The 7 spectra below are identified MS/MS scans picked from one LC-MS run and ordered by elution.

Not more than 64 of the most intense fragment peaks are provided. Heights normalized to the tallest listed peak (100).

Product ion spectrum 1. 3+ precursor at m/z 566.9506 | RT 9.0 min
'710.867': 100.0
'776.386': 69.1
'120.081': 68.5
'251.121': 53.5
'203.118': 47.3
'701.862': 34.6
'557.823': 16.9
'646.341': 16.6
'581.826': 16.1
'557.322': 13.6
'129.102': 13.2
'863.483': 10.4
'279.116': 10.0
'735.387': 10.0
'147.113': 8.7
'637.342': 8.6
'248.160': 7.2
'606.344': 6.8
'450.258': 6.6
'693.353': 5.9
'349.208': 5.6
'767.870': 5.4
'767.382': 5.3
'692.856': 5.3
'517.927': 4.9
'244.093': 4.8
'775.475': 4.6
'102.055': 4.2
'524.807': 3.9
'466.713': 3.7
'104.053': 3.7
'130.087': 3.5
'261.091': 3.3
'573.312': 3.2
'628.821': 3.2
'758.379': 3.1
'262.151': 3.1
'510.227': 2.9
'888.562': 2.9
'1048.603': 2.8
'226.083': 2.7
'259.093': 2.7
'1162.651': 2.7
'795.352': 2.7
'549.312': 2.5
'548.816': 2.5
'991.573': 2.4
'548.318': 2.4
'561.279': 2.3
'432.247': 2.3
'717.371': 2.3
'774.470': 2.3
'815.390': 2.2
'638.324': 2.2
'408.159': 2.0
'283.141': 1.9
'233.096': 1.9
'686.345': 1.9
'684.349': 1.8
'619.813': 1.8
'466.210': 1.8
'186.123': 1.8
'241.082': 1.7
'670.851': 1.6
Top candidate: FMEENGKKEGVTTTK
Posterior probability: 99%
Elemental formula: C72H119N19O26S; Monoisotopic mass: 1697.8294 Da; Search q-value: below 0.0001; Organism: Akkermansia muciniphila; Order taken from the database: G10-V11
Fragment assignments: 710.867 y13++; 776.386 y14++; 120.081 F immonium; 251.121 a2; 701.862 y13-H2O++; 646.341 y12++; 581.826 y11++; 129.102 y1-H2O; 863.483 y8; 279.116 b2; 735.387 y7; 147.113 y1; 637.342 y12-H2O++; 248.160 y2; 606.344 y6; 450.258 y4; 349.208 y3; 767.870 b14-H2O++; 767.382 y14-H2O++; 517.927 y14+++; 244.093 internal EN; 102.055 E immonium; 524.807 y10++; 104.053 M immonium; 130.087 y1-NH3; 261.091 internal ME; 573.312 y11-NH3++; 1048.603 y10; 226.083 internal EN-H2O; 259.093 internal EE; 1162.651 y11; 991.573 y9; 561.279 precursor-NH3+++; 432.247 y8++; 717.371 y7-H2O; 408.159 b3; 233.096 internal ME-CO; 186.123 internal GK; 241.082 internal EE-H2O

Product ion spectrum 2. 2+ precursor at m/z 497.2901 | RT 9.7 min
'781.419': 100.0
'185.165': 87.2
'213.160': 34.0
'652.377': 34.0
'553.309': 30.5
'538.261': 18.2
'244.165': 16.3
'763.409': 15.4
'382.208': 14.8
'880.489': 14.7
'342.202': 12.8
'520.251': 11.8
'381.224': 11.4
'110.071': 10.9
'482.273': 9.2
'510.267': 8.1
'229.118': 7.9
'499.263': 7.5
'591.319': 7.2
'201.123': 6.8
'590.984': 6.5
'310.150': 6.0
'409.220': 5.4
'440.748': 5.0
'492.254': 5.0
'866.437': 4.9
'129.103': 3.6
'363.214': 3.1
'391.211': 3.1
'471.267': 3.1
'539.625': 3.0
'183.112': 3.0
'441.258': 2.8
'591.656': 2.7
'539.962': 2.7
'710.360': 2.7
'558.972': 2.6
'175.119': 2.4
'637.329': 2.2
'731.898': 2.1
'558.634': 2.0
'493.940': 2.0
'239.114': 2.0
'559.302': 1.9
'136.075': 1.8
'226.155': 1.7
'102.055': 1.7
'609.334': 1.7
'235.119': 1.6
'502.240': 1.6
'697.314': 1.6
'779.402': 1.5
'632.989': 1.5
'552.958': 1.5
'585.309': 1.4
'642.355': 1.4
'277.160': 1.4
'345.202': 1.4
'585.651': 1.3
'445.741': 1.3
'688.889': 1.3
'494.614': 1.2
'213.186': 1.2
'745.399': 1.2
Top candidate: LVEVATHPK
Posterior probability: 99%
Elemental formula: C45H76N12O13; Monoisotopic mass: 992.5655 Da; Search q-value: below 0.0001; Organism: Akkermansia muciniphila; Order taken from the database: P8-K9
Fragment assignments: 781.419 y7; 185.165 a2; 213.160 b2; 652.377 y6; 553.309 y5; 244.165 y2; 763.409 y7-H2O; 382.208 y7-H2O++; 880.489 y8; 342.202 b3; 381.224 y3; 110.071 H immonium; 482.273 y4; 229.118 internal VE; 201.123 internal VE-CO; 310.150 internal ATH; 409.220 internal VATH; 440.748 y8++; 129.103 y1-H2O; 363.214 y3-H2O; 391.211 y7++; 239.114 internal TH; 226.155 y2-H2O; 102.055 E immonium; 235.119 internal HP; 277.160 y5++

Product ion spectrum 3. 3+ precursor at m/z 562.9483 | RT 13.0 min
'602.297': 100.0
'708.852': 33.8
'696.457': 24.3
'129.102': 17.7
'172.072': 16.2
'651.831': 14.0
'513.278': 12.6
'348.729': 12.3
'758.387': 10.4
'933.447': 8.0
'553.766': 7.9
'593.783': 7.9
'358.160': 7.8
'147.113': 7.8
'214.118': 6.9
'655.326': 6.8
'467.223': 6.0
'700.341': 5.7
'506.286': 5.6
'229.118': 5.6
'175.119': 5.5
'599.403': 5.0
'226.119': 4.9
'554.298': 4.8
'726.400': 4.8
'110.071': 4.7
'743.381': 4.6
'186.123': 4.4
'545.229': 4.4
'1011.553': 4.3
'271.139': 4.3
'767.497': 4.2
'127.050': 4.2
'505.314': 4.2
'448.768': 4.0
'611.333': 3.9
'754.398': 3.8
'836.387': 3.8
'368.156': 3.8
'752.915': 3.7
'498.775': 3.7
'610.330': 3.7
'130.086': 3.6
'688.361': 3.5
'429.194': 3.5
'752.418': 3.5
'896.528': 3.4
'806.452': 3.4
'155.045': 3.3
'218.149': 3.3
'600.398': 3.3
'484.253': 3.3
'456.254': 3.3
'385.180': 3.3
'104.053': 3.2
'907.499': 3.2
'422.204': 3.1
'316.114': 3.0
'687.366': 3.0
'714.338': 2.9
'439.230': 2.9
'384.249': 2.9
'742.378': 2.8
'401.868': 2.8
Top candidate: GNVNVPGQESPYRNR
Posterior probability: 90%
Elemental formula: C70H111N25O24; Monoisotopic mass: 1685.8234 Da; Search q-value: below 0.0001; Organism: Akkermansia muciniphila; Order taken from the database: G1-N2, G7-N14
Fragment assignments: 602.297 y10++; 708.852 y12++; 172.072 b2; 651.831 y11++; 758.387 y13++; 553.766 y9++; 593.783 y10-NH3++; 214.118 internal NV; 467.223 b5-NH3; 700.341 y12-NH3++; 175.119 y1; 186.123 internal NV-CO; 271.139 b3; 368.156 b4-NH3; 155.045 b2-NH3; 484.253 b5; 456.254 a5; 385.180 b4

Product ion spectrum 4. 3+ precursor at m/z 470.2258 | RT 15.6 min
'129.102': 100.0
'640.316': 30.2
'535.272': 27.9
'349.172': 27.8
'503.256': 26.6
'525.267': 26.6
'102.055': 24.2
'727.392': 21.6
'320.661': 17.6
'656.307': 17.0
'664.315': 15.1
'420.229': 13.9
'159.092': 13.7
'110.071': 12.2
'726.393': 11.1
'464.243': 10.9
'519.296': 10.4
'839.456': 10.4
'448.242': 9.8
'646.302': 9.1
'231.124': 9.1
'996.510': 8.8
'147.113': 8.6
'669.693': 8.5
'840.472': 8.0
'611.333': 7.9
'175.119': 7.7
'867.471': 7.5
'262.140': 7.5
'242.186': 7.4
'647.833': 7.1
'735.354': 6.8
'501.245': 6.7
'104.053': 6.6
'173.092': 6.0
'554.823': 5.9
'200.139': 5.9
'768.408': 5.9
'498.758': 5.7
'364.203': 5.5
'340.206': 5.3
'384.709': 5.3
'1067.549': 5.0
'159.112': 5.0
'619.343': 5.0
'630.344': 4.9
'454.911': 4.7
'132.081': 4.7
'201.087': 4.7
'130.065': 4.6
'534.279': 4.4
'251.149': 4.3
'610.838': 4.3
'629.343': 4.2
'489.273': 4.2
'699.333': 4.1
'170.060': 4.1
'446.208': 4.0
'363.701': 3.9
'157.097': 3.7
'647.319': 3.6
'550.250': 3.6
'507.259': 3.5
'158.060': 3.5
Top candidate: EAVKDMAESVSDK
Posterior probability: 99%
Elemental formula: C57H97N15O24S; Monoisotopic mass: 1407.6552 Da; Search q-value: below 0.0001; Organism: Akkermansia muciniphila; Order taken from the database: V3-M6
Fragment assignments: 129.102 y1-H2O; 640.316 y12++; 535.272 y5; 349.172 y3; 525.267 b5-H2O; 102.055 a1; 656.307 b6-H2O; 664.315 y6; 448.242 y4; 646.302 y6-H2O; 147.113 y1; 262.140 y2; 735.354 y7; 104.053 M immonium; 173.092 a2; 201.087 b2; 446.208 internal KDMA

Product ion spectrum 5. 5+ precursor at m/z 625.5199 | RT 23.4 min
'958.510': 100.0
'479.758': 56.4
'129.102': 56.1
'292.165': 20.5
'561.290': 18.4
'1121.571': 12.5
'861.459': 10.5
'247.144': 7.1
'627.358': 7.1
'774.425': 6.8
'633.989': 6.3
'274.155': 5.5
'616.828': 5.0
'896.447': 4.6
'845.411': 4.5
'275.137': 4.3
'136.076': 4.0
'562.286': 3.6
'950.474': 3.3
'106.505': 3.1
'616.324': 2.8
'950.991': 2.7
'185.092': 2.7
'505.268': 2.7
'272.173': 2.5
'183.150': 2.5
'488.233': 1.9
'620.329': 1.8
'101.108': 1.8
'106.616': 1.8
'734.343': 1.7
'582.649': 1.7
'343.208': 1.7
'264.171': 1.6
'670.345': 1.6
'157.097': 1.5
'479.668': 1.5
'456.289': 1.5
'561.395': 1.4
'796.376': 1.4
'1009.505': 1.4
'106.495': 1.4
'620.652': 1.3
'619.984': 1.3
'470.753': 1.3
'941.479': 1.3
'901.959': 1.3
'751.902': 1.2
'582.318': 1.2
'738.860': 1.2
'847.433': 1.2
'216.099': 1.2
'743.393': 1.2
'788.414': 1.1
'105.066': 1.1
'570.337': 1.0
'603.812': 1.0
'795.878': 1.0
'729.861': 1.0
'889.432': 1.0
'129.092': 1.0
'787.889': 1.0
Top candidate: TEVRPSPELSQPIDVEVEKTADSKPEDK
Posterior probability: 90%
Elemental formula: C133H219N35O51; Monoisotopic mass: 3122.5619 Da; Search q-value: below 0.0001; Organism: Akkermansia muciniphila; Order taken from the database: T1-P5, P7-E8, S10-Q11, V15-T20, A21-S23, P25-K28
Fragment assignments: 129.102 y1-H2O; 292.165 b5++; 633.989 y17+++; 896.447 b8; 845.411 y15++; 950.474 y17++; 616.324 y5; 505.268 b9++; 488.233 y4; 101.108 K immonium; 670.345 b6; 941.479 y17-H2O++; 901.959 y16++; 743.393 y20+++; 603.812 b11-H2O++; 729.861 y13-NH3++; 889.432 y8; 787.889 y14++
Probably mixed in: KYPSFGNLAPR [z=2] - 272.173 y2; 343.208 y3; 456.289 y4; 570.337 y5; 627.358 y6; 774.425 y7; 861.459 y8; 958.510 y9; 1121.571 y10

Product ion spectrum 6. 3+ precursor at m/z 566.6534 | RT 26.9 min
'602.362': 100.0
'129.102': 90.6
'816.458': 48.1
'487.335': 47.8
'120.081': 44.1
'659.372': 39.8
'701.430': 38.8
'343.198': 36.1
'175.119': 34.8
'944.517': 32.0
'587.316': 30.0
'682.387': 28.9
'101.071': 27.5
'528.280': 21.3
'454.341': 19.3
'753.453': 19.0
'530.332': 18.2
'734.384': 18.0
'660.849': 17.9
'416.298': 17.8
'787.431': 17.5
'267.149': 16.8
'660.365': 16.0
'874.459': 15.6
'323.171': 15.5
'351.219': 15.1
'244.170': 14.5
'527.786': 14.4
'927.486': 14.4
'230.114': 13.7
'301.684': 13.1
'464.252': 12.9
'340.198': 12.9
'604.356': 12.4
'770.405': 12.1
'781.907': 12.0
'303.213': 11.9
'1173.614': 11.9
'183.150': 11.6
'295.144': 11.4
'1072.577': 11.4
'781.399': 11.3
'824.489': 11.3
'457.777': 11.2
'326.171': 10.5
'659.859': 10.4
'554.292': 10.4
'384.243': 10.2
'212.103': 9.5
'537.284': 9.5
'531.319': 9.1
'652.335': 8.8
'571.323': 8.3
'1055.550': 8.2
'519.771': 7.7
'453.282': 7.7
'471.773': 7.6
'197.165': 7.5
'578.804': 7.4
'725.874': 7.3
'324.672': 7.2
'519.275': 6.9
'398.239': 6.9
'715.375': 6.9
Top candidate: KIVLPSDASQEELLR
Posterior probability: 99%
Elemental formula: C74H128N20O25; Monoisotopic mass: 1696.9359 Da; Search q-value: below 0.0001; Organism: Akkermansia muciniphila; Order taken from the database: K1-L4, P5-D7, E12-L14
Fragment assignments: 659.372 y5; 175.119 y1; 101.071 Q immonium; 454.341 b4; 753.453 b7; 530.332 y4; 787.431 y6; 874.459 y7; 927.486 y8-H2O; 464.252 y8-H2O++; 770.405 y6-NH3; 824.489 b8
Probably mixed in: KVDPNKIFFTQQDVDALKR [z=4] - 303.213 y2; 343.198 b3; 416.298 y3; 487.335 y4; 554.292 b5; 602.362 y5; 682.387 b6; 701.430 y6; 816.458 y7; 944.517 y8; 1072.577 y9

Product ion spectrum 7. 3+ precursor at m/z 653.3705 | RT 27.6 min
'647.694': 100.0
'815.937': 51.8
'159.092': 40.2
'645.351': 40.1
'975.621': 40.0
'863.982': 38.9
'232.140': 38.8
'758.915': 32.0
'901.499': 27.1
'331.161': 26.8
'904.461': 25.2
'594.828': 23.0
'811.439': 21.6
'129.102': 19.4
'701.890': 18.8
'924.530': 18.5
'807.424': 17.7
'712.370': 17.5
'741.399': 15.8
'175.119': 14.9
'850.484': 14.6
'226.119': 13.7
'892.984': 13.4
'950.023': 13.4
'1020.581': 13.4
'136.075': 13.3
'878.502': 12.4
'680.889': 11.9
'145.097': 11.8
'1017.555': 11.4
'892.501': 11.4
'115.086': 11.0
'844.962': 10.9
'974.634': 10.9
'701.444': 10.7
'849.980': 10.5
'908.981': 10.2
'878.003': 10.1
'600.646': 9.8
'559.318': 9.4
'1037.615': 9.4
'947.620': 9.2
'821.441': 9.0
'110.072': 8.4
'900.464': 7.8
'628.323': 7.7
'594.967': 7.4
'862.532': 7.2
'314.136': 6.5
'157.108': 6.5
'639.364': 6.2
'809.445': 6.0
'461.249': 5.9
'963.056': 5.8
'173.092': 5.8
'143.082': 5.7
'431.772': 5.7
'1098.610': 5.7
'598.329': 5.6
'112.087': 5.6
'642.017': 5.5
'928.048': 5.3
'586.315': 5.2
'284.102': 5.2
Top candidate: RIAQEGGVLLYLRQEGR
Posterior probability: 99%
Elemental formula: C85H144N28O25; Monoisotopic mass: 1957.0857 Da; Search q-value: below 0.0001; Organism: Akkermansia muciniphila; Order taken from the database: Q4-E5, Y11-L12, R13-E15
Fragment assignments: 647.694 precursor-NH3+++; 645.351 y5; 863.982 b15++; 232.140 y2; 901.499 y16++; 904.461 y7-NH3; 811.439 b8; 924.530 b9; 712.370 b7; 741.399 y6-NH3; 175.119 y1; 892.984 y16-NH3++; 1020.581 b10-NH3; 136.075 Y immonium; 680.889 y12++; 1017.555 y8-NH3; 892.501 b16++; 844.962 y15++; 1037.615 b10; 628.323 y5-NH3; 157.108 y1-H2O; 809.445 y14++; 461.249 y7++; 598.329 b5; 112.087 R-NH3 immonium

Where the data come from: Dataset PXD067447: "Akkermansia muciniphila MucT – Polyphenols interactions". Taxon: Akkermansia muciniphila ATCC BAA-835. Experimental condition: strain: MucT (ATCC BAA-835); material: cells; medium: basal medium; treatment: vehicle control; time: 21 h. The proteins had been digested by trypsin. Peptides were fragmented with HCD and the spectra were recorded on Orbitrap Exploris 480.